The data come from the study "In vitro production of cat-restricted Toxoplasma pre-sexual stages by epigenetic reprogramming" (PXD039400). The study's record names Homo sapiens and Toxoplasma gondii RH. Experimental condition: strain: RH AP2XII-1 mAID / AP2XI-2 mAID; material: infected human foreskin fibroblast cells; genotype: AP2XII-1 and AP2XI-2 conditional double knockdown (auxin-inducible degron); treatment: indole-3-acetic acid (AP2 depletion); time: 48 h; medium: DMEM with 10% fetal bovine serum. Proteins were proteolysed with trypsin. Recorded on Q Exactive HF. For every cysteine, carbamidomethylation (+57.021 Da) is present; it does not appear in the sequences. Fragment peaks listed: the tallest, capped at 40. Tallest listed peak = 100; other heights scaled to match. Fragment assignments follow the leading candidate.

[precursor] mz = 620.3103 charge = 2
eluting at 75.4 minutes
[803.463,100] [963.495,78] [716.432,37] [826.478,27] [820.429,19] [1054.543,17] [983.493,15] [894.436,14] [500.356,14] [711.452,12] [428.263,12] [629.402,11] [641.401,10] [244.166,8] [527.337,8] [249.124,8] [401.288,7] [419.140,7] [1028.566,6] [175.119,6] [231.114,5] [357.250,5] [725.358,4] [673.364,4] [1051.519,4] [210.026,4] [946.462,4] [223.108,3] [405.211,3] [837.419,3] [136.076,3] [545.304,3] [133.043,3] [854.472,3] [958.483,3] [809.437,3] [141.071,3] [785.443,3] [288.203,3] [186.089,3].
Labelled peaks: 175.119 is y1 +R | 288.203 is y2 +I | 401.288 is y3 +I | 500.356 is y4 +V | 629.402 is y5 +E | 716.432 is y6 +S | 803.463 is y7 +S | 963.495 is y8 +C | 946.462 is y8-NH3 | 419.140 is b3-H2O | 249.124 is a2 | 133.043 is Imm-C(cam)
Proposed peptides:
- EFCSSEVIIR [99%]
Calculated monoisotopic mass: 1238.5965 Da
Precursor mass error: +7.7 ppm
Explained intensity: 57%
Bonds covered: 8 of 9
Neutral mass: 1238.606 Da
Probable second peptide in the scan: ANAYFQQLER [z=2] - 186.089 is b2 | 545.304 is y4 | 673.364 is y5 | 820.429 is y6 | 983.493 is y7